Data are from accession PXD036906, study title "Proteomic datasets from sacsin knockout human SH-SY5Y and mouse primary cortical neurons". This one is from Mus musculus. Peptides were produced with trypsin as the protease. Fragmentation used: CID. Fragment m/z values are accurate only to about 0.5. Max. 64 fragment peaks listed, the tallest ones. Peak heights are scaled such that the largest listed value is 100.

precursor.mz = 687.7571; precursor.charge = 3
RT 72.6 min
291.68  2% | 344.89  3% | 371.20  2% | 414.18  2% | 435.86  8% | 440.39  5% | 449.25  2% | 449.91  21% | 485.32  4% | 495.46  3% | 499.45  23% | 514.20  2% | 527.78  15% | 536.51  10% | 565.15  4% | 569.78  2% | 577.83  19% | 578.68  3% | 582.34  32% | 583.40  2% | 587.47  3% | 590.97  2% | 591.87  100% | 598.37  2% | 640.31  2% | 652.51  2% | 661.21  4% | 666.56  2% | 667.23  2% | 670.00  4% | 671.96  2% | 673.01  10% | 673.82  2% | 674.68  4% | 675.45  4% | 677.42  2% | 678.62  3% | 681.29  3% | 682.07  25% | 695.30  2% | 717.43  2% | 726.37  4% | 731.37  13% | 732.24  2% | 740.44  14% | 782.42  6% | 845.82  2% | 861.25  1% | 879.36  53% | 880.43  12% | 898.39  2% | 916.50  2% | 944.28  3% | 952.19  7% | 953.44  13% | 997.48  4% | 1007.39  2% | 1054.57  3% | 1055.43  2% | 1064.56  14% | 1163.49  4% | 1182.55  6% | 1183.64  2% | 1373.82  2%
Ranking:
#1 (+229.16)-K(+229.16)TPIVGQPSIPGGPVR 0.99
Molecular formula: C88[13C]8H163N23[15N]2O24; Organism: Bos taurus; Neutral mass: 2060.249 Da; Cleavage: one end was not made by the enzyme; Order taken from the database: P3-I4, P14-V15
Assigned peaks: 591.87 is b7++ | 879.36 is y9 | 582.34 is y6 or y12++ | 682.07 is precursor-H2O+++ | 499.45 is b5++ | 449.91 is b4++ | 527.78 is b6++ | 1064.56 is y11 | 740.44 is b10++ | 731.37 is b10-H2O++ | 880.43 is y9 iso1 | 1182.55 is b7 | 782.42 is y8 | 440.39 is y9++ | 1163.49 is y12 | 565.15 is y6-NH3 | 485.32 is y5 | 997.48 is b5 | 944.28 is b15++ | 1054.57 is b6 | 587.47 is b1 | 344.89 is b2++ | 1007.39 is y10 | 695.30 is y7 | 1183.64 is b7 iso1 | 898.39 is b4 | 640.31 is b8++ | 1055.43 is b6 iso1 | 1373.82 is y14 | 371.20 is y3